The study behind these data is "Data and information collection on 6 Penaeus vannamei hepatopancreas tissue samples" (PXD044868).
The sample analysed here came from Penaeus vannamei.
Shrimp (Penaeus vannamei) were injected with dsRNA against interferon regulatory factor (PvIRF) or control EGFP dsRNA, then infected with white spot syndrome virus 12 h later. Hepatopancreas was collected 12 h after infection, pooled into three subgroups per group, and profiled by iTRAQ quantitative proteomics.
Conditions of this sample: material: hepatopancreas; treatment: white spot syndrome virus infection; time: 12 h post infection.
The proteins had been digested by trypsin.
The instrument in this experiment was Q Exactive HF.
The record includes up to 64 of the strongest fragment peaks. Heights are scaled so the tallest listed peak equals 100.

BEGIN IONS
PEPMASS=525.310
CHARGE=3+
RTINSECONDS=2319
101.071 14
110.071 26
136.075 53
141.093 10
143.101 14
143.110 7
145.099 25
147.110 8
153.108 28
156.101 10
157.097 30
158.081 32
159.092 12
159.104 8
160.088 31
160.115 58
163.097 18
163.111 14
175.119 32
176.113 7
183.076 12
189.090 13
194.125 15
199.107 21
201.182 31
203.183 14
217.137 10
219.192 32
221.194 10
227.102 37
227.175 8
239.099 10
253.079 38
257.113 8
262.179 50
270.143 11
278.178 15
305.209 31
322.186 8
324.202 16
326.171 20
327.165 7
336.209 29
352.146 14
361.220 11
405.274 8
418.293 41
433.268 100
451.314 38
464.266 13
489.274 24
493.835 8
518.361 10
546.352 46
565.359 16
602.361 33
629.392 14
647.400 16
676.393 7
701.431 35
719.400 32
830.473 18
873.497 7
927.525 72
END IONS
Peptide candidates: {"[+304.2054]-QLTPEVIQSVR": "firm, 99%"}
Modified residues: an iTRAQ 8-plex tag on the N-terminus | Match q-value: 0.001 | Protein: Uncharacterized protein (C7M84_007777, A0A3R7P2P3) | Position in protein: 135-145 | Precursor neutral mass: 1572.908 Da | Order not fixed by the main ion series: S9-V10
Labelled peaks: 433.268 b1, 927.525 y8, 546.352 b2, 701.431 y6, 602.361 y5, 175.119 y1, 489.274 y4, 326.171 int PEV, 830.473 y7, 647.400 b3, 101.071 imm. Q, 629.392 b3-H2O, 464.266 y8++, 361.220 y3, 518.361 a2, 405.274 a1, 873.497 b5